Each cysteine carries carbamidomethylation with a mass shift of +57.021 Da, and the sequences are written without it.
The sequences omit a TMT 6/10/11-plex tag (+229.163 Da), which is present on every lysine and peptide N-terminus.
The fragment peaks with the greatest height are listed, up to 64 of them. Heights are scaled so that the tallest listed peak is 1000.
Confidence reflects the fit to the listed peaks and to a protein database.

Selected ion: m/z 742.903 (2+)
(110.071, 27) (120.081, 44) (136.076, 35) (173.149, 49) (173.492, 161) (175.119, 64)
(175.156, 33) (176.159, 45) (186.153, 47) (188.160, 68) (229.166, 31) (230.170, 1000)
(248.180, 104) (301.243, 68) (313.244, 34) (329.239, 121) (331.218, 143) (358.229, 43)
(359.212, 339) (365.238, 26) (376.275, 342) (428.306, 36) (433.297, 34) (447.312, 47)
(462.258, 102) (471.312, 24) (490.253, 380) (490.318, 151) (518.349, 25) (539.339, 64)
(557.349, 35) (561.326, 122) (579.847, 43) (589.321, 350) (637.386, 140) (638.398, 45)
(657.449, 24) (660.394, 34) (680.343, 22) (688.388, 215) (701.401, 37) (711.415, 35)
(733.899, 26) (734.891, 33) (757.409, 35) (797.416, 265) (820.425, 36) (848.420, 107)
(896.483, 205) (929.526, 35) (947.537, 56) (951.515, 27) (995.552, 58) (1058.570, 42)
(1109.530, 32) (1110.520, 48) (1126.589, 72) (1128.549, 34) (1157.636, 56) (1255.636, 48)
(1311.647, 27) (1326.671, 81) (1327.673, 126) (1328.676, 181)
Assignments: 376.28 y1, 490.32 y2, 637.39 y3, 797.42 y4, 896.48 y5, 995.55 y6, 1126.59 y7, 359.21 b1, 490.25 b2, 589.32 b3, 688.39 b4, 848.42 b5, 1109.53 b7, 331.22 a1, 462.26 a2, 561.33 a3, 660.39 a4, 820.43 a5, 733.90 precursor-H2O++, 120.08 imm(F), 230.17 tag ion
Likeliest peptide: EMVVCFNK (99%)
PTMs: only the fixed ones | Molecular formula: C60[13C]8H111N13[15N]2O17S2 | Calculated mass: 1483.7933 Da | Explained intensity: 65% | Measured neutral mass: 1483.791 Da

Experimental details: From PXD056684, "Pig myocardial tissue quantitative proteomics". The sample under study is from Sus scrofa domesticus. Proteins were subjected to digestion with trypsin. Spectra were recorded on Orbitrap Fusion using HCD fragmentation.